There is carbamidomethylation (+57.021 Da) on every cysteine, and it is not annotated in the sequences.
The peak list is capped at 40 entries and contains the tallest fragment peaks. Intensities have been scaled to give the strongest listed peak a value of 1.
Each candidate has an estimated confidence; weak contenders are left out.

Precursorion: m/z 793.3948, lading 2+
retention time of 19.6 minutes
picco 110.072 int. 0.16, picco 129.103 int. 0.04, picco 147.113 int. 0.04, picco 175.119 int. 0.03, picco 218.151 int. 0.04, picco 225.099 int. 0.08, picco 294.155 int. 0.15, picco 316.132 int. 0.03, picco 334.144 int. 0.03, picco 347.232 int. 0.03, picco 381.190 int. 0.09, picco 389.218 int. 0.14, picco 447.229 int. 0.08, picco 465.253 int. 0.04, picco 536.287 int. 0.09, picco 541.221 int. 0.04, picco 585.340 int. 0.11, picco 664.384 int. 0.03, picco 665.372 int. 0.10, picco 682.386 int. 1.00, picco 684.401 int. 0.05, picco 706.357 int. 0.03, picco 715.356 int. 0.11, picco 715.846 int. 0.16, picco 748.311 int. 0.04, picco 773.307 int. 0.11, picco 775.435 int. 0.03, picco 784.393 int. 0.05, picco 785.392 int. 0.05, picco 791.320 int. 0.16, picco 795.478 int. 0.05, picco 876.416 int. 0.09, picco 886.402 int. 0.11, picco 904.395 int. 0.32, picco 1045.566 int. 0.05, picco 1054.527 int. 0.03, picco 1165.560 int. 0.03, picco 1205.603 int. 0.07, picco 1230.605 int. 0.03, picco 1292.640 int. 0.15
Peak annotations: y1+ +K = 147.11, y2+ +A = 218.15, y4+ +GN = 389.22, y6+ +PV = 585.34, y7+ +P = 682.39, y8+ +L = 795.48, y10+ +SY = 1045.57, y11+ +C = 1205.60, y12+ +S = 1292.64, y13++ +H = 715.36, b3+ +VGH = 294.16, b4+ +S = 381.19, b5+ +C = 541.22, b7+ +SY = 791.32, b8+ +L = 904.40, y7-NH3+ = 665.37, b7-H2O+ = 773.31, b8-H2O+ = 886.40, a2+ = 129.10, precursor-H2O++ = 784.39, internal HS = 225.10, internal PPVGNA = 536.29, Imm-H = 110.07
Candidate: VGHSCSYLPPVGNAK (secure)
Mass error: +2.0 ppm
Matched intensity: 80%
Source protein: Rab9 effector protein with kelch motifs (RABEPK, Q7Z6M1)
Protein positions: 32-46
Neutral mass: 1584.775 Da

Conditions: Sample origin: Homo sapiens. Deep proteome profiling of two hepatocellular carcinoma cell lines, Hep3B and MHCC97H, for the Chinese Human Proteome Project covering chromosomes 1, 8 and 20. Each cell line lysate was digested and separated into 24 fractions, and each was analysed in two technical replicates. Sample details: run type: fraction series; strain: Hep3B; material: cells; health: hepatocellular carcinoma; method: Q Exactive, data-dependent LC-MS/MS; fraction: fraction 6. Fragmentation = HCD.